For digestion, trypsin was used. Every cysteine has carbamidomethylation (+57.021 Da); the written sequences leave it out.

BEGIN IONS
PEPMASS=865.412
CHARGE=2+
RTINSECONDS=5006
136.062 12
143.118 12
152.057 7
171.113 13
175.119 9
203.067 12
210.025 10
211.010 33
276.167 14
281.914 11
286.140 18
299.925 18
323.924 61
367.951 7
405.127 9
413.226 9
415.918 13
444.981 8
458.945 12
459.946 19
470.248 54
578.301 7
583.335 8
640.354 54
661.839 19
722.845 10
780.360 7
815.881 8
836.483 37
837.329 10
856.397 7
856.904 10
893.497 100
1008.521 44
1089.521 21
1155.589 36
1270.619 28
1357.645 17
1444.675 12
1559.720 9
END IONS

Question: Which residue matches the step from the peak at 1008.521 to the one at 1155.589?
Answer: The residue matching the gap of 147.068 is phenylalanine (F), residue mass 147.068.

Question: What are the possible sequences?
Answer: VADSSDFDGPVGIGHTR
Estimated confidence: very high

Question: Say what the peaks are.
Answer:
y1	175.119
y2	276.167
y3	413.226
y4	470.248
y5	583.335
y6	640.354
y8	836.483
y9	893.497
y10	1008.521
y11	1155.589
y11++	578.301
y12	1270.619
y13	1357.645
y14	1444.675
y14++	722.845
y15	1559.720
y15++	780.360
y16++	815.881
b2	171.113
b3	286.140
b8	837.329
a2	143.118
precursor-H2O++	856.397
precursor-NH3++	856.904
internal DS	203.067
internal DSSD	405.127

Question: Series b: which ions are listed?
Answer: b2, b3 and b8.

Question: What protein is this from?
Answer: Glutamine--fructose-6-phosphate aminotransferase [isomerizing] (glmS, P64227), residues 57 to 73.

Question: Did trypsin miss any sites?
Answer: None present.